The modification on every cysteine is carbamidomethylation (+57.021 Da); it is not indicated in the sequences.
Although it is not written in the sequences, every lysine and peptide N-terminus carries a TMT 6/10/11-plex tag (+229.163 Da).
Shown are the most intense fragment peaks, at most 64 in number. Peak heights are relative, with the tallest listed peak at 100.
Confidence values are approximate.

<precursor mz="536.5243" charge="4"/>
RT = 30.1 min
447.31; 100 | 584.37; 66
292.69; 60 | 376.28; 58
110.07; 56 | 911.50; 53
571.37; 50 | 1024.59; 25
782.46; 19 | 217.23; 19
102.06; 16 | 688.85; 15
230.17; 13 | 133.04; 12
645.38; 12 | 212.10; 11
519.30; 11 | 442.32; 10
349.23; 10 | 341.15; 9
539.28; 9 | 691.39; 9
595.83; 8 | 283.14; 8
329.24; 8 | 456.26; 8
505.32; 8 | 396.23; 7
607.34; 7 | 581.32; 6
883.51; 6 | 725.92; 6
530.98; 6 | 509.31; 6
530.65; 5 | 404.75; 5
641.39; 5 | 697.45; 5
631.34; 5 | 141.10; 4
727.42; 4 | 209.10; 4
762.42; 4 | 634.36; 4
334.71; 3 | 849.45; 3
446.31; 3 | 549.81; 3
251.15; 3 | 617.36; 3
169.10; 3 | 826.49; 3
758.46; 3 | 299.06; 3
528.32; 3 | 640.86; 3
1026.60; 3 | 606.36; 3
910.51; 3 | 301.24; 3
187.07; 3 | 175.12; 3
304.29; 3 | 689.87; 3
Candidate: LRDNYGELADCCAK - 0.99
Explained intensity: 29%
Bond coverage: 7 of 13
Protein match: Albumin (Alb, P02770)
Protein positions: 104-117
Precursor neutral mass: 2142.068 Da
Order not fixed by the main ion series: L1-E7
Fragment matches: 376.28 -> y1; 447.31 -> y2; 607.34 -> y3; 539.28 -> b7^2+; 595.83 -> b8^2+; 631.34 -> b9^2+; 688.85 -> b10^2+; 102.06 -> E immonium; 133.04 -> C(cam) immonium; 230.17 -> intact tag

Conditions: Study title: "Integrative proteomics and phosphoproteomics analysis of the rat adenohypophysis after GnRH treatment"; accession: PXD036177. The origin of the sample is Rattus norvegicus. Conditions of this sample: material: adenohypophysis; multiplexed conditions: negative control and GnRH (gonadorelin) treated. Protease: trypsin. Instrument: Q Exactive HF; fragmentation: HCD.